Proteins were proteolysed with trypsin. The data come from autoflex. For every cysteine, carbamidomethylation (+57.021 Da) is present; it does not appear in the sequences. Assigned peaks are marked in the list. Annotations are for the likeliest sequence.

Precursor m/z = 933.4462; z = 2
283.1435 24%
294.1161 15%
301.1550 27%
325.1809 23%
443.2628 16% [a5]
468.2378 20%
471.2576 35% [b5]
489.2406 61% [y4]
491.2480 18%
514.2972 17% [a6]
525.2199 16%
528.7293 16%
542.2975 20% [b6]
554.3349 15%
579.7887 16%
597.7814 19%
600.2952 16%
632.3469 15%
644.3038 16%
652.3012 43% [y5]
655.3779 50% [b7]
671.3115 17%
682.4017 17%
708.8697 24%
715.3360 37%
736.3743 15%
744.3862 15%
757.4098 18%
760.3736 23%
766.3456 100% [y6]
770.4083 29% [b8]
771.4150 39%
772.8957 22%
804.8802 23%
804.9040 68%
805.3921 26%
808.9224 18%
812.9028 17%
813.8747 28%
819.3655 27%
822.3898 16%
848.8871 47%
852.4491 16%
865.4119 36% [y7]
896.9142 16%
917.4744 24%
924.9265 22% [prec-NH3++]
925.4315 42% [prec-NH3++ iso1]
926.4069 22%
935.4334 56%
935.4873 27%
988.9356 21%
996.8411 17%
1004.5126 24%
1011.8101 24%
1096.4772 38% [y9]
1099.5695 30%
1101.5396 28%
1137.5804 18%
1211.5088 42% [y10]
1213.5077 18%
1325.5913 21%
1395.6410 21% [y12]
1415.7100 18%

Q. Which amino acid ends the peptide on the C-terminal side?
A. Arginine, written R.

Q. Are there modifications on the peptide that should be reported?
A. No modifications to list.

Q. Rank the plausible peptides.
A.
  GIAQTALDCAVNYAENR (99%)

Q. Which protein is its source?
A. Short-chain specific acyl-CoA dehydrogenase, mitochondrial (ACADS, P16219), residues 281 to 297.

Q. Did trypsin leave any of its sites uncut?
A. Missed cleavages: none.

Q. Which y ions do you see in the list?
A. y4, y5, y6, y7, y9, y10 and y12.

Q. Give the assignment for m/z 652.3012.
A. The signal at m/z 652.3012 corresponds to y5, namely the last 5 residues (YAENR), charge 1+.